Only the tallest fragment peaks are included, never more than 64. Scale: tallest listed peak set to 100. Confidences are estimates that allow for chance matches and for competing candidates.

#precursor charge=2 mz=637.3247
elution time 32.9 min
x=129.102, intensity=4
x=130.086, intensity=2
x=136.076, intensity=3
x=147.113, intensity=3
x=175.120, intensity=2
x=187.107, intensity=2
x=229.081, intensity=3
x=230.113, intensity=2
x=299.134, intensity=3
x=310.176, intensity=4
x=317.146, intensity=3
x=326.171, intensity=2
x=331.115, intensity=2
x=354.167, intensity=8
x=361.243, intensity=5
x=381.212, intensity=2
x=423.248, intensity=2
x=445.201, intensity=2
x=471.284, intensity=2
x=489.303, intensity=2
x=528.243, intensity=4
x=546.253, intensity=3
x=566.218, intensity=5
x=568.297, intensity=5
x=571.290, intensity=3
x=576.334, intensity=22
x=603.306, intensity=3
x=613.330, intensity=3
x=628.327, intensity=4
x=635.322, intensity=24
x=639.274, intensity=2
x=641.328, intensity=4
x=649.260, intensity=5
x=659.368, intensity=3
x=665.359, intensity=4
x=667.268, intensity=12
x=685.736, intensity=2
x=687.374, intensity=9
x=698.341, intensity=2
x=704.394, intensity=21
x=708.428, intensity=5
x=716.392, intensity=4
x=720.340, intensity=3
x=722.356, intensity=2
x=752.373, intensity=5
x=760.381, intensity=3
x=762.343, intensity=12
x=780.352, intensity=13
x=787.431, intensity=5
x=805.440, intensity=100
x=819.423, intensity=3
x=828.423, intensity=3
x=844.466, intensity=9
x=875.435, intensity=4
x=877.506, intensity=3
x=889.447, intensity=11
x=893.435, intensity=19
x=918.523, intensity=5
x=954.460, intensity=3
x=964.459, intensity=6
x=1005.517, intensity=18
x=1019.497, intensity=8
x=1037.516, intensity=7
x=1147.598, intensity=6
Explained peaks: 147.113 = y(1) +K; 310.176 = y(2) +Y; 381.212 = y(3) +A; 708.428 = y(6) +TLL; 423.248 = y(7)^2+ +H; 229.081 = b(2) +[+27.9949]-EA; 566.218 = b(5) +AEH; 667.268 = b(6) +T; 780.352 = b(7) +L; 893.435 = b(8) +L; 964.459 = b(9) +A; 129.102 = y(1)-H2O; 130.086 = y(1)-NH3; 649.260 = b(6)-H2O; 762.343 = b(7)-H2O; 875.435 = b(8)-H2O; 639.274 = a(6); 628.327 = precursor-H2O^2+; 136.076 = imm Y
Proposed peptide: [+27.9949]-EAAEHTLLAYK (strong, 90%)
Precursor mass error: -0.1 ppm
Cleavages seen: 8 of 10
Source protein: 14-3-3-like protein (P52908)
Position in protein: 146-156
Measured neutral mass: 1272.635 Da
Residues the ladder does not order: E1-A2, A3-E4

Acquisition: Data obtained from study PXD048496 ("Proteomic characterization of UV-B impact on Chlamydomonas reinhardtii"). The sample originates from Chlamydomonas reinhardtii. Sample conditions: material: cells, membrane-enriched pellet; treatment: UV-B; time: 16 h; medium: High Salt Medium. The proteins underwent trypsin digestion. Source instrument: Q Exactive HF.